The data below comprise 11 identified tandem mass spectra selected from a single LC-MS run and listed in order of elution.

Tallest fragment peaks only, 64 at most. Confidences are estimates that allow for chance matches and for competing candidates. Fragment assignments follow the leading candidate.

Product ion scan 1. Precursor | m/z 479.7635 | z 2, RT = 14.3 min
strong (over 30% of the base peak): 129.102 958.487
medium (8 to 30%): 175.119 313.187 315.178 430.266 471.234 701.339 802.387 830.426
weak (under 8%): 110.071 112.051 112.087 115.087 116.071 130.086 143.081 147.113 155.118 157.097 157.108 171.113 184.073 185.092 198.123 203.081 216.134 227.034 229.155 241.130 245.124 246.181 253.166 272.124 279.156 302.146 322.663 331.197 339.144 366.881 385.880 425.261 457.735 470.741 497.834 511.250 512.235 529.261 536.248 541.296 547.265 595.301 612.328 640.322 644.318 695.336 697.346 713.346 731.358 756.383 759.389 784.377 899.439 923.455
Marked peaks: 246.181 (y2), 430.266 (y4), 759.389 (y7), 830.426 (y8), 529.261 (b5), 713.346 (b7), 229.155 (y2-NH3), 541.296 (y5-H2O), 253.166 (b3-H2O), 511.250 (b5-H2O), 512.235 (b5-NH3), 695.336 (b7-H2O)
Rank 1: KAAEEPSKV (fairly high)
Modifications: none | Precursor mass error: -0.7 ppm | Matched intensity: 12% | Measured neutral mass: 957.512 Da
Probably mixed in: RTGPPMGSR [z=2] - 175.119 (y1), 315.178 (b3), 547.265 (y5), 640.322 (b6), 644.318 (y6), 697.346 (b7), 701.339 (y7), 784.377 (b8), 802.387 (y8)

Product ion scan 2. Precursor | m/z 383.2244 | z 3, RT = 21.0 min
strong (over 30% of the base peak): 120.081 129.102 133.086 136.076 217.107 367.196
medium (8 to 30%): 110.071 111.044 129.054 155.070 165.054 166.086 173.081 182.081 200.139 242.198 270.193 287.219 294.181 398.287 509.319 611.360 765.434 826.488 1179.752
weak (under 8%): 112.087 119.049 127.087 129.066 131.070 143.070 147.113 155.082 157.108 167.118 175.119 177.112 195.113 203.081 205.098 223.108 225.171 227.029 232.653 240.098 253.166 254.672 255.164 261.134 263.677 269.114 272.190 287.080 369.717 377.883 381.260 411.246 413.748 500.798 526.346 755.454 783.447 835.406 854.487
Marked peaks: 166.086 (y1), 294.181 (y2), 270.193 (b2), 398.287 (b3), 526.346 (b4), 263.677 (b4 2+), 783.447 (b6), 854.487 (b7), 253.166 (b2-NH3), 127.087 (b2-NH3 2+), 381.260 (b3-NH3), 509.319 (b4-NH3), 254.672 (b4-H2O 2+), 255.164 (b4-NH3 2+), 765.434 (b6-H2O), 242.198 (a2), 755.454 (a6), 826.488 (a7), 112.087 (R-NH3 immonium), 120.081 (F immonium)
Rank 1: RLKQQEAKF (high)
Modifications: none | Precursor mass error: +0.4 ppm | Matched intensity: 30% | Measured neutral mass: 1146.651 Da

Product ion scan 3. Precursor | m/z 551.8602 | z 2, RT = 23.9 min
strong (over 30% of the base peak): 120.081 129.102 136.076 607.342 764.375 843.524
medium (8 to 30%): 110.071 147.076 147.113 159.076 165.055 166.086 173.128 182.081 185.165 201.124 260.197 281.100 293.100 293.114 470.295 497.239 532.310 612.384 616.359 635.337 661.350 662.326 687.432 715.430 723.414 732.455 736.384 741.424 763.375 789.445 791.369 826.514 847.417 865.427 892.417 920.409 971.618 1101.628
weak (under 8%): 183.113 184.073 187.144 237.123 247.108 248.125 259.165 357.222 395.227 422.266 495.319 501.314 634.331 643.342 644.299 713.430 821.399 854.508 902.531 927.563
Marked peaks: 260.197 (y2), 201.124 (b2), 357.222 (b3), 616.359 (b5), 715.430 (b6), 843.524 (b7), 422.266 (b7 2+), 971.618 (b8), 183.113 (b2-H2O), 173.128 (a2), 687.432 (a6)
Rank 1: SLRKMVKKI (fairly high)
Modifications: none | Precursor mass error: +0.2 ppm | Matched intensity: 17% | Measured neutral mass: 1101.706 Da
Probably mixed in: VTIKEGSQLK [z=2] - 147.113 (y1), 532.310 (y5), 661.350 (y6), 789.445 (y7), 902.531 (y8)

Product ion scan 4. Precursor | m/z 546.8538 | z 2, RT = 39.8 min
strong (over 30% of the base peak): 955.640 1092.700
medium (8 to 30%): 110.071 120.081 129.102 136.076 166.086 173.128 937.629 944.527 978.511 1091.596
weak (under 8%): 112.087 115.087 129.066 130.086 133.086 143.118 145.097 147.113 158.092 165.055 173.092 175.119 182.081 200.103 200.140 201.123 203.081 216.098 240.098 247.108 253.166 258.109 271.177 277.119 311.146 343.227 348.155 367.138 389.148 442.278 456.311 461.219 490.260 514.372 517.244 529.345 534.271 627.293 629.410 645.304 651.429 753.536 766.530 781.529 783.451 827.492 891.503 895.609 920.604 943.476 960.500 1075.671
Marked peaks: 651.429 (y5), 173.092 (b2), 442.278 (b4), 781.529 (b7), 937.629 (b8), 145.097 (a2), 753.536 (a7), 1092.700 (precursor), 110.071 (H immonium), 112.087 (R-NH3 immonium)
Rank 1: ATLRLIIRH (fairly high)
Modifications: none | Precursor mass error: +0.3 ppm | Matched intensity: 18% | Measured neutral mass: 1091.693 Da

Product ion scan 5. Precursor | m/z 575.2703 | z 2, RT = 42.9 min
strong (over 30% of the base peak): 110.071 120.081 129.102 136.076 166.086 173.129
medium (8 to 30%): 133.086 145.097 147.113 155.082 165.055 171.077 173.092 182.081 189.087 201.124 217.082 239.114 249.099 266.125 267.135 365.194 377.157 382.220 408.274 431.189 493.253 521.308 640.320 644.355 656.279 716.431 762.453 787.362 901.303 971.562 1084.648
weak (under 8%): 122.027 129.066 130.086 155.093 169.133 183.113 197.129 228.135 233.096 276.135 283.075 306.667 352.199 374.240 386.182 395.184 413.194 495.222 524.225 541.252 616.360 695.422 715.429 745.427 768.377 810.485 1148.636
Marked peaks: 166.086 (y1), 267.135 (y2), 228.135 (b2), 365.194 (b3), 493.253 (b4), 640.320 (b5), 768.377 (b6), 413.194 (int. HQF), 541.252 (int. QHQF), 110.071 (H immonium), 120.081 (F immonium)
Rank 1: VQHQFQDTF (high)
Modifications: none | Precursor mass error: +0.8 ppm | Matched intensity: 33% | Measured neutral mass: 1148.526 Da

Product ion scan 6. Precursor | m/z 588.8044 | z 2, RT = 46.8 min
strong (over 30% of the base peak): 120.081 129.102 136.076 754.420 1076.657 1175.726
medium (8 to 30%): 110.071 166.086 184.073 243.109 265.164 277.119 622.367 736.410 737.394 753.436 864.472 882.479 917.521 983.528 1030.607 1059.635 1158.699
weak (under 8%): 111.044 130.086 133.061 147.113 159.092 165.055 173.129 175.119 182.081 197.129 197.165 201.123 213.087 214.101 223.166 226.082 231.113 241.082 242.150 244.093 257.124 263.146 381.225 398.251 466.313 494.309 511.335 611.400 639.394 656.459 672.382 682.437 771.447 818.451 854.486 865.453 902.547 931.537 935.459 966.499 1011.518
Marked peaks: 166.086 (y1), 935.459 (y7), 242.150 (b2), 398.251 (b3), 511.335 (b4), 639.394 (b5), 754.420 (b6), 882.479 (b7), 1011.518 (b8), 277.119 (y2-H2O), 381.225 (b3-NH3), 494.309 (b4-NH3), 622.367 (b5-NH3), 736.410 (b6-H2O), 737.394 (b6-NH3), 864.472 (b7-H2O), 865.453 (b7-NH3), 611.400 (a5), 854.486 (a7), 983.528 (a8), 120.081 (F immonium)
Rank 1: QLRIQDQEF (high)
Modifications: none | Precursor mass error: +0.6 ppm | Matched intensity: 36% | Measured neutral mass: 1175.594 Da

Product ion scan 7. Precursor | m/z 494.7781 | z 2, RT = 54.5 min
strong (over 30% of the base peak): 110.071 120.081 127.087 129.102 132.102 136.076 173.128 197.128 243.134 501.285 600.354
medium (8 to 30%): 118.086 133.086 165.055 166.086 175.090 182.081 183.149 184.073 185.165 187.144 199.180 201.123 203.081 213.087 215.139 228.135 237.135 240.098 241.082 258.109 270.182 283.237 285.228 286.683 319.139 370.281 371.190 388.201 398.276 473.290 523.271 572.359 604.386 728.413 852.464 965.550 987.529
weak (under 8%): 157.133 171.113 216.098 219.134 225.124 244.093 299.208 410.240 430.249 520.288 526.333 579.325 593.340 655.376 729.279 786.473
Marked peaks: 132.102 (y1), 786.473 (y7), 388.201 (b4), 501.285 (b5), 600.354 (b6), 728.413 (b7), 243.134 (y2-H2O), 371.190 (y3-H2O), 175.090 (a2), 473.290 (a5), 572.359 (a6), 270.182 (int. GLV), 299.208 (int. KGL), 398.276 (int. KGLV), 430.249 (int. MKGL)
Rank 1: AMKGLVQEL (high)
Modifications: none | Precursor mass error: -0.7 ppm | Matched intensity: 30% | Measured neutral mass: 987.542 Da

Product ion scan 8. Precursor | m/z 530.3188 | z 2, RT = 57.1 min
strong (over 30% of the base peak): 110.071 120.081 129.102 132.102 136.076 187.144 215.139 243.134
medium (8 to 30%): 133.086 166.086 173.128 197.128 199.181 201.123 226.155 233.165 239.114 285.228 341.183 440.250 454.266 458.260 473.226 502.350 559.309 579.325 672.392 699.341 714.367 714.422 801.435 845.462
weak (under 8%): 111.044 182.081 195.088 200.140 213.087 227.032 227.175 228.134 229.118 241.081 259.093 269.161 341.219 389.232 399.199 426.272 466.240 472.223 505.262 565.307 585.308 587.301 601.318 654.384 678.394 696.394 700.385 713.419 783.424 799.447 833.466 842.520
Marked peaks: 132.102 (y1), 269.161 (y2), 833.466 (y7), 227.175 (b2), 341.219 (b3), 565.307 (b5), 678.394 (b6), 199.181 (a2), 110.071 (H immonium)
Rank 1: LLNSHILHL (fairly high)
Modifications: none | Precursor mass error: -0.6 ppm | Matched intensity: 15% | Measured neutral mass: 1058.623 Da

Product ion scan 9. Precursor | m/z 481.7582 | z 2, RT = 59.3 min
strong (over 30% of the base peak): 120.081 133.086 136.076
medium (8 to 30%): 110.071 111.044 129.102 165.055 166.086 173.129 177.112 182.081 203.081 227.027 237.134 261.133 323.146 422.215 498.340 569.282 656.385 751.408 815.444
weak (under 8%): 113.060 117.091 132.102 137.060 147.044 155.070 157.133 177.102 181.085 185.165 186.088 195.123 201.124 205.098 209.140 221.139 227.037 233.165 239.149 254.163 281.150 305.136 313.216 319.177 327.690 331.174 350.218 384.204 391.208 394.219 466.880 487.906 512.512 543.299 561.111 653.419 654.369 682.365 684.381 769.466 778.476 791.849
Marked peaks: 182.081 (y1), 281.150 (y2), 186.088 (b2), 323.146 (b3), 422.215 (b4), 569.282 (b5), 682.365 (b6), 305.136 (b3-H2O), 394.219 (a4), 654.369 (a6), 384.204 (int. HVF), 110.071 (H immonium), 120.081 (F immonium), 136.076 (Y immonium)
Rank 1: GQHVFLVY (high)
Modifications: none | Precursor mass error: -0.3 ppm | Matched intensity: 34% | Measured neutral mass: 961.502 Da

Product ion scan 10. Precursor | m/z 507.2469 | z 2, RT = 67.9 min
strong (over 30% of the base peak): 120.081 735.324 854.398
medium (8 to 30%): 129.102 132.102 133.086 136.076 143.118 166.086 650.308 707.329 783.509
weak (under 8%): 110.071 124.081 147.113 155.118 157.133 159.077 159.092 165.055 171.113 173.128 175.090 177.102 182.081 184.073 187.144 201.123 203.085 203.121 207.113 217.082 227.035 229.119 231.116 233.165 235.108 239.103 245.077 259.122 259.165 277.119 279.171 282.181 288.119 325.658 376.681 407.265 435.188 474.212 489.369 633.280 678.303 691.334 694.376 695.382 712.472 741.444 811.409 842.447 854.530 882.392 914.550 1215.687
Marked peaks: 132.102 (y1), 279.171 (y2), 811.409 (y7), 203.085 (b2), 474.212 (b4), 678.303 (b6), 735.324 (b7), 882.392 (b8), 175.090 (a2), 650.308 (a6), 707.329 (a7), 854.398 (a8), 120.081 (F immonium)
Rank 1: AMRDGFGFI (high)
Modifications: none | Precursor mass error: -0.8 ppm | Matched intensity: 53% | Measured neutral mass: 1012.479 Da

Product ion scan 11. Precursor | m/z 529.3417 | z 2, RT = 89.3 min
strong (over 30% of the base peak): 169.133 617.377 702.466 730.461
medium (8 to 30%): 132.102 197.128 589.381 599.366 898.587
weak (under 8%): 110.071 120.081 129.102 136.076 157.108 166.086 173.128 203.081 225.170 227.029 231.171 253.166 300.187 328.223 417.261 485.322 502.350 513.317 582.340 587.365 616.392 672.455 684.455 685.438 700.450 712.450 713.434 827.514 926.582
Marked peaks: 132.102 (y1), 231.171 (y2), 328.223 (y3), 417.261 (b3), 617.377 (b5), 730.461 (b6), 827.514 (b7), 926.582 (b8), 253.166 (b2-NH3), 513.317 (b4-NH3), 599.366 (b5-H2O), 300.187 (b5-H2O 2+), 712.450 (b6-H2O), 713.434 (b6-NH3), 589.381 (a5), 702.466 (a6), 898.587 (a8), 169.133 (int. PV-CO), 197.128 (int. PV), 120.081 (F immonium)
Rank 1: RLFLSLPVL (high)
Modifications: none | Precursor mass error: -0.7 ppm | Matched intensity: 90% | Measured neutral mass: 1056.669 Da

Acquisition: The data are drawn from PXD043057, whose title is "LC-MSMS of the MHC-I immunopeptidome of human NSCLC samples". Sample organism: Homo sapiens. Frozen tumor tissue homogenized in CHAPS lysis buffer; MHC I complexes immunoprecipitated with W6/32 antibody beads, acid-eluted, peptides desalted on C18 stage tips; label-free nanoLC-MS/MS (C18, positive mode) on Q Exactive HF or Orbitrap Exploris 480. Conditions of this sample: material: lung tumor tissue; clinical group: non-small cell lung carcinoma; extract: MHC class I immunoprecipitation (W6/32), eluted peptides. No protease was used to prepare these peptides.